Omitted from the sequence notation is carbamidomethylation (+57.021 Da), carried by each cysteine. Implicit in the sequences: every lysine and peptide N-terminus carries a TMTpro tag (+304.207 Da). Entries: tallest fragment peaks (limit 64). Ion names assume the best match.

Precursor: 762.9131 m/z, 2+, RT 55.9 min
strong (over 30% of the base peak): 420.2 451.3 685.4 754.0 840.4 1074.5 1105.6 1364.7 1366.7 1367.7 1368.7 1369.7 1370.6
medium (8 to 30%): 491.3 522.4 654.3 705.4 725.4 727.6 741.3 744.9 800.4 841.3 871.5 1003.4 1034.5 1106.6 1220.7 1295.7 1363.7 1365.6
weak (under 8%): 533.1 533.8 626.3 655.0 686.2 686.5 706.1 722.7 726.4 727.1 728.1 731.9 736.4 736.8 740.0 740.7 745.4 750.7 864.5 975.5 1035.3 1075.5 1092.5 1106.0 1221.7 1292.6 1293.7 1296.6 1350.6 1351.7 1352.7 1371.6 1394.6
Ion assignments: 451.3 y1 | 522.4 y2 | 685.4 y3 | 800.4 y4 | 871.5 y5 | 1034.5 y6 | 1105.6 y7 | 420.2 b1 | 491.3 b2 | 654.3 b3 | 725.4 b4 | 840.4 b5 | 1003.4 b6 | 1074.5 b7 | 626.3 a3 | 975.5 a6 | 754.0 precursor-H2O^2 | 726.4 b4+i | 841.3 b5+i | 1035.3 y6+i | 1075.5 b7+i
Peptide matches:
1) DAYADYAK - almost certain
PTMs: only the fixed ones
Formula: C57[13C]14H107N11[15N]4O21
Theoretical neutral mass: 1523.8117 Da
Precursor mass error: -0.0 ppm
Backbone bonds with an ion: 7 of 7
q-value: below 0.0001
Precursor neutral mass: 1523.812 Da
Residues the ladder does not order: none

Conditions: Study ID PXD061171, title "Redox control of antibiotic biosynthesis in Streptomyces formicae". Organism of origin: Streptomyces formicae. Sample conditions: material: whole-cell biomass; medium: SFM agar; time: 5 days growth. The protease here was trypsin. Measured on Orbitrap Eclipse (CID). MS2 resolution: low (0.5 m/z tolerance).